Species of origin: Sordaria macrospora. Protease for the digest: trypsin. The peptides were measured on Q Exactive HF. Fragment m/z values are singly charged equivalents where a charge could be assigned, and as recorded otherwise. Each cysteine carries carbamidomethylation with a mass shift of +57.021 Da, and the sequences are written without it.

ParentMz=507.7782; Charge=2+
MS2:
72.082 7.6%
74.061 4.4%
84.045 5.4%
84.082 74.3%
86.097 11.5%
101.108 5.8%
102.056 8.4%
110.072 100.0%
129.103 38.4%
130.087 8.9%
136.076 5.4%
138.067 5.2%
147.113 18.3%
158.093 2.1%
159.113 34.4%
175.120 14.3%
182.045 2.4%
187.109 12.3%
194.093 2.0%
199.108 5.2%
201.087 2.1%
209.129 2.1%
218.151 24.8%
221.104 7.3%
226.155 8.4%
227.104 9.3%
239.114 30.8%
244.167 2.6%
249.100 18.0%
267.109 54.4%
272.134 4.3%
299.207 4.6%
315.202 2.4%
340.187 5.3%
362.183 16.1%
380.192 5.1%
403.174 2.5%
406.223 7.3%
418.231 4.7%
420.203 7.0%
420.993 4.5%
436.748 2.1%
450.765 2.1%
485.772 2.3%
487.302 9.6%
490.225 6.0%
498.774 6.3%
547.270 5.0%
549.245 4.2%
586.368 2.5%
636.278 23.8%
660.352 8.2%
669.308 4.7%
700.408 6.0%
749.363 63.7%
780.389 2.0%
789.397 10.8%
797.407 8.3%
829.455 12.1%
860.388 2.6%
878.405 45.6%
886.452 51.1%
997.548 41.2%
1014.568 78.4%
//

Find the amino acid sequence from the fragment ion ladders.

Neutral precursor mass: 1013.542 Da, from m/z 507.7782 at charge 2+.

Take water plus a proton (19.018) as the start and read the y series from the C-terminus:
y1 147.113: +128.095 = K
y2 218.151: +71.038 = A
y4 418.231: +200.080 = a gap that fits A + E (order open)
y5 547.270: +129.039 = E
y6 660.352: +113.082 = L/I
y7 789.397: +129.045 = E
y8 886.452: +97.055 = P
Last y ion to whole peptide (MH+): 128.10 = K

The b series goes from the N-terminus, and its starting value is a proton (1.007):
b2 226.155: +225.148 = a gap that fits K + P (order open)
b? 797.407: +571.252 = a stretch of undetermined residues
Gap between the last b ion and the whole peptide (MH+, less water): 199.13 = a gap that fits A + K (order open)

The steps fix KPELE[gap 200.080]AK, where a mass stands for residues that they leave open. Any L could be I.

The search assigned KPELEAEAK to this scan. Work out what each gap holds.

200.080 Da is AE, whose residues add up to 200.080.
Calculated mass 1013.539 Da; observed 1013.542 Da.

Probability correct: 0.99
What each peak is: 84.045: imm. E-H2O | 84.082: imm. K-NH3 | 86.097: imm. L/I | 101.108: a1 | 102.056: imm. E | 129.103: y1-H2O | 130.087: y1-NH3 | 147.113: y1 | 209.129: b2-NH3 | 218.151: y2 | 226.155: b2 | 418.231: y4 | 498.774: parent-H2O^2 | 547.270: y5 | 660.352: y6 | 780.389: b7-NH3 | 789.397: y7 | 797.407: b7 | 886.452: y8